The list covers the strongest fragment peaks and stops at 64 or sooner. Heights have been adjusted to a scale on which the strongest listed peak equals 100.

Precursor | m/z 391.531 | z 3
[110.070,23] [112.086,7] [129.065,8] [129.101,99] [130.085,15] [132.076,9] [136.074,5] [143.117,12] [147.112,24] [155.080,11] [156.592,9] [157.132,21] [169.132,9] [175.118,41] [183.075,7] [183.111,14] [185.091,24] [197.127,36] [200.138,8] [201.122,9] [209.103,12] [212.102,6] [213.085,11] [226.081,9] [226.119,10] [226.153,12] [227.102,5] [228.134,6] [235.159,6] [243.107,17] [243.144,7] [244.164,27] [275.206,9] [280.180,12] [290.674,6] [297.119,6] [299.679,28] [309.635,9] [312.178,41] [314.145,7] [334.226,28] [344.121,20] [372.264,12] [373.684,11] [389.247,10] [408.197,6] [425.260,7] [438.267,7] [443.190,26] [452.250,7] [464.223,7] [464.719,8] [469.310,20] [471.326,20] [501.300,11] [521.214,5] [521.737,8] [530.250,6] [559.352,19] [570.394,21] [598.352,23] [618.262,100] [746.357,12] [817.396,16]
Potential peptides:
1. INQAKPEC(cam)GR (prob. 0.99)
PTMs: carbamidomethylation on C8; Matched intensity: 24%; Backbone bonds with an ion: 7 of 9; Measured neutral mass: 1171.571 Da; Order not fixed by the main ion series: E7-G9
Identified fragments: R-17 immonium = 112.09; y1 = 175.12; a2 = 200.14; b2 = 228.13; y5(2+) = 309.64; int(NQA) = 314.15; y6(2+) = 373.68; y8-18(2+) = 464.22; y8-17(2+) = 464.72; y4 = 521.21; y9-17(2+) = 521.74; y9(2+) = 530.25; y5 = 618.26; y6 = 746.36; y7 = 817.40

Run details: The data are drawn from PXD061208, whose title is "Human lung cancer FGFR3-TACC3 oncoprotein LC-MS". The sample was prepared from Homo sapiens. Conditions of this sample: strain: A549; material: cell lysate immunoprecipitate; extract: anti-FLAG immunoprecipitation. Proteolytic enzyme: trypsin. Instrument: Orbitrap Exploris 480; fragmentation: HCD.